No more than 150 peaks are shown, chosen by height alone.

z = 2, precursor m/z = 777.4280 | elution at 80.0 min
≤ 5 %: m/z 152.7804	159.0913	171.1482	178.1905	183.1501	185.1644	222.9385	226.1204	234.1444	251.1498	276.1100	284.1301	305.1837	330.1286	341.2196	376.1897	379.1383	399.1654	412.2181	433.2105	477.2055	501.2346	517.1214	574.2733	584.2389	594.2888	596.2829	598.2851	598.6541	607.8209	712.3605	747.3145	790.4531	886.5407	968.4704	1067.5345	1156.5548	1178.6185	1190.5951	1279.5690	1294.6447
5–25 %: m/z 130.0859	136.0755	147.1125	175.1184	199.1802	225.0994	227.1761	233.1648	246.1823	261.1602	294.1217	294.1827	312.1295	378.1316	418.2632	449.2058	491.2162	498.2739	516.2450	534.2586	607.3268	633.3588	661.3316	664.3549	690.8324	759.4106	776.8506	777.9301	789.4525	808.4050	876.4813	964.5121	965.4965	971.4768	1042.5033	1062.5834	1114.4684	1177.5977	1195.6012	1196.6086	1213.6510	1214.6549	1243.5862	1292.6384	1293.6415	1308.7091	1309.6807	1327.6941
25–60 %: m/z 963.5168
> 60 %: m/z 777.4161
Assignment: LLNPDDLREEIVK
Confidence in the match: 0.99
Other contenders: none found
Mods: none
Bond coverage: 6 of 12
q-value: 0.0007
Observed mass: 1552.841 Da
Ion assignments:
mz,ion
130.0859,y1-NH3+
147.1125,y1+
199.1802,a2+
227.1761,b2+
246.1823,y2+
341.2196,b3+
607.3268,y10++
664.3549,y11++
886.5407,y7+
1177.5977,b10-H2O+
1195.6012,b10+
1196.6086,b10+ 13C
1213.6510,y10+
1214.6549,y10+ 13C
1309.6807,y11-H2O+
1327.6941,y11+
Apparently also in the isolation window: IFDDVSSGVSQLASK, 2+, precursor 776.89. Ions: y2+ 234.1444, b2+ 261.1602, y3+ 305.1837, b3+ 376.1897, b4+ 491.2162, y6+ 633.3588, y8+ 789.4525, y9+ 876.4813, y10+ 963.5168, y11+ 1062.5834, y13+ 1292.6384

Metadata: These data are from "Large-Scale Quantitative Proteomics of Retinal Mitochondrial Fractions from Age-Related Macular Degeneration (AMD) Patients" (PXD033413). Sampled organism(s): Homo sapiens. Protease for the digest: trypsin. Instrument | Orbitrap Fusion Lumos.